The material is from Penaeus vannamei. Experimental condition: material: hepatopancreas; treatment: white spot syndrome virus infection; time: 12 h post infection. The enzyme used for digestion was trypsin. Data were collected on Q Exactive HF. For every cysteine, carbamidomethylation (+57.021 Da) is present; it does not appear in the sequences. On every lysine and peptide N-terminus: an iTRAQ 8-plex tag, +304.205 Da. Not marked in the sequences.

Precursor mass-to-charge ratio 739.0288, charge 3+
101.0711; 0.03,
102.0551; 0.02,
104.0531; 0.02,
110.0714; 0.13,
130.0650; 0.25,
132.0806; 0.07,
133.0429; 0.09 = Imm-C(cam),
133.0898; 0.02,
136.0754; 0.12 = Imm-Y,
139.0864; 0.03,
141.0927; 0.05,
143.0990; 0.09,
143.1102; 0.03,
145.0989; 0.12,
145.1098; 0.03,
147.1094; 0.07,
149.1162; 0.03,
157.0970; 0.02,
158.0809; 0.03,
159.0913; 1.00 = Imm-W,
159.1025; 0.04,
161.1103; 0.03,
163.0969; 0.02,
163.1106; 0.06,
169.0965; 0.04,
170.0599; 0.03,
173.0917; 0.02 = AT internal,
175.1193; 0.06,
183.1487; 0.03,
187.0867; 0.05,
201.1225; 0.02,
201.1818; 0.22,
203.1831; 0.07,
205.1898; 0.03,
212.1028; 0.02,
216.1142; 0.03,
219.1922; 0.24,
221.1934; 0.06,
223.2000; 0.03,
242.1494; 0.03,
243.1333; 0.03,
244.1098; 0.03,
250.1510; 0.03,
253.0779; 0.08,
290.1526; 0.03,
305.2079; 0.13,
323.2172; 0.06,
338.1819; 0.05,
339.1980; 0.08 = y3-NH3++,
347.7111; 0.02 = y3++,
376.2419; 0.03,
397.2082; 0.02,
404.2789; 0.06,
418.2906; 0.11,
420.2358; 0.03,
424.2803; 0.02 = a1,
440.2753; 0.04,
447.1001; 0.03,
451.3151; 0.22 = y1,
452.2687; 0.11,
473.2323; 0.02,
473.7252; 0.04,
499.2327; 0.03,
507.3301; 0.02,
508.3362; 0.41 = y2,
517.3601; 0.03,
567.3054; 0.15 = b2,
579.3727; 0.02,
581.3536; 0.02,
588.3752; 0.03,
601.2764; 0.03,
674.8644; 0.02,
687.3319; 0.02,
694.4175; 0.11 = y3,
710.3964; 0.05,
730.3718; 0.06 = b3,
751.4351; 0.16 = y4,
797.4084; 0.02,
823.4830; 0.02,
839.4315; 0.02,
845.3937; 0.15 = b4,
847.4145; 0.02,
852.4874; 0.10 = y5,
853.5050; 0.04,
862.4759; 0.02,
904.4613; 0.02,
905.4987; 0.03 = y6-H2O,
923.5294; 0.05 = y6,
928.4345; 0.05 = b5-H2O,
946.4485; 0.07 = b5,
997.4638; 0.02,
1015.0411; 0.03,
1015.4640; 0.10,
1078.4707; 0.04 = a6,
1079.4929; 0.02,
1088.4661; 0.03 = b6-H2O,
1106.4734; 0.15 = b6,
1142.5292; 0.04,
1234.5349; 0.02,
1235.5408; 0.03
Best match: FDYDTCWATGWGK (confidence 99%)
Modifications: only the fixed ones
Elemental formula: C88[13C]14H143N23[15N]2O28S
Mass error: -0.9 ppm
Intensity explained: 45%
Backbone bonds with an ion: 11 of 12
Neutral mass: 2214.065 Da
Stretches of unproven order: F1-D2